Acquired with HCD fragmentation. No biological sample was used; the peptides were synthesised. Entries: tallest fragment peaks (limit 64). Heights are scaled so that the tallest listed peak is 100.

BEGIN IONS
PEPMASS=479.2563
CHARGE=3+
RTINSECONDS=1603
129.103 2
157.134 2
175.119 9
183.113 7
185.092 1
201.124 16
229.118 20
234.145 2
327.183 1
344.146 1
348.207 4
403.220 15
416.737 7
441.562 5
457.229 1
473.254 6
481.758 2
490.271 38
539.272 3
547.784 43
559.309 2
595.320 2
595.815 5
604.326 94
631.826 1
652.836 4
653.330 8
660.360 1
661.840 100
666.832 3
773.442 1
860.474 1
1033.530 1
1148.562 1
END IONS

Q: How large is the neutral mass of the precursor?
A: It is 1434.747 Da, since (m/z − 1.00728) × 3 gives that value.

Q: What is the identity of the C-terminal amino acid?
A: Residue: arginine (R).

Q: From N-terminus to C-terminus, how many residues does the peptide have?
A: Residue count: 11.

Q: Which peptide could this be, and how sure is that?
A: LDLDFHQRVHR
Chance of being right: 0.99

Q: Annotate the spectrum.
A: y10++ = 661.84; y9++ = 604.33; y8++ = 547.78; y7++ = 490.27; b2 = 229.12; a2 = 201.12; y9+++ = 403.22; y1 = 175.12; y10-NH3++ = 653.33; y6++ = 416.74; prec-H2O+++ = 473.25; y9-NH3++ = 595.82; y10+++ = 441.56; y10-H2O++ = 652.84; y5++ = 348.21; y8-NH3++ = 539.27; y7-NH3++ = 481.76; y9-H2O++ = 595.32; b4 = 457.23; internal-DLD = 344.15